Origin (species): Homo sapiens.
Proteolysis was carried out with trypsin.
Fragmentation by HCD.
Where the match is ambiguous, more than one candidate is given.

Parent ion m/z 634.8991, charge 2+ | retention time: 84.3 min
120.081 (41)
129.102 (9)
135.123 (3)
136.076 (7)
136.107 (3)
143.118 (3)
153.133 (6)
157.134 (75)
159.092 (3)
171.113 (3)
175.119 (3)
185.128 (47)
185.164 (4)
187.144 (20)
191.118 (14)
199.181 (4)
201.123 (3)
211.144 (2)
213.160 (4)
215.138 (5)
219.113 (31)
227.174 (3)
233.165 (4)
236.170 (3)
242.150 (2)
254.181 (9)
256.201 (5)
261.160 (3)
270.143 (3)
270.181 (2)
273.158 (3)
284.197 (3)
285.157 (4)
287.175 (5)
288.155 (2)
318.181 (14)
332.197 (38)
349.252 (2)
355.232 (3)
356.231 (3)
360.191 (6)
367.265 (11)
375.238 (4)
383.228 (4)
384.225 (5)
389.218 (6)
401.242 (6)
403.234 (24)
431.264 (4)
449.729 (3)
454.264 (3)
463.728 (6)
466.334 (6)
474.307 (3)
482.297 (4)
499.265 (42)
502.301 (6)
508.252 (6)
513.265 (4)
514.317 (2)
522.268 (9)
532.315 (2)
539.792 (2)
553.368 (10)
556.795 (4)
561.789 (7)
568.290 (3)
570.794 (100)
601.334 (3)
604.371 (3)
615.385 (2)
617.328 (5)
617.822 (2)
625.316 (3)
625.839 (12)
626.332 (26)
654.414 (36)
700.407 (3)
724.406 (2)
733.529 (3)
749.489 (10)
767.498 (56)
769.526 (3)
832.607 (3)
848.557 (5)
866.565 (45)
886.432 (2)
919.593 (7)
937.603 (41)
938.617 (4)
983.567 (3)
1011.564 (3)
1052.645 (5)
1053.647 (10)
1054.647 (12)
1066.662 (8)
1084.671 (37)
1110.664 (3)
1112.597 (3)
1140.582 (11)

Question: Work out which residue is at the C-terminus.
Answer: Lysine, K.

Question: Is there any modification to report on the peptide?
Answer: The answer is yes: a heavy SILAC label on K12.

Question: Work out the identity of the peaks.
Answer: {"y1": 153.133, "y2": 254.181, "y3": 367.265, "y4": 466.334, "y5": 553.368, "y6": 654.414, "y7": 767.498, "y8": 866.565, "y9": 937.603, "y10": 1084.671, "b2": 185.128, "b3": 332.197, "b4": 403.234, "b5": 502.301, "b6": 615.385, "y1-H2O": 135.123, "y1-NH3": 136.107, "y2-H2O": 236.170, "y3-H2O": 349.252, "y7-H2O": 749.489, "y8-H2O": 848.557, "y9-H2O": 919.593, "y10-H2O": 1066.662, "a2": 157.134, "a4": 375.238, "a5": 474.307, "internal-AV-CO": 143.118, "internal-AV": 171.113, "internal-VL-CO": 185.164, "internal-LT-CO": 187.144, "internal-FA-CO": 191.118, "internal-VL": 213.160, "internal-LT": 215.138, "internal-FA": 219.113, "internal-IF-CO": 233.165, "internal-IF": 261.160, "internal-TSV-H2O": 270.143, "internal-AVL": 284.197, "internal-TSV": 288.155, "internal-FAV": 318.181, "internal-VLTS": 401.242, "internal-IFAV": 431.264, "immonium F": 120.081, "y9 isotope": 938.617}

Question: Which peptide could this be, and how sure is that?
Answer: AIFAVLTSVLTK(+6.02)
Match probability: 99%

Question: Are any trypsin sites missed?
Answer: Zero.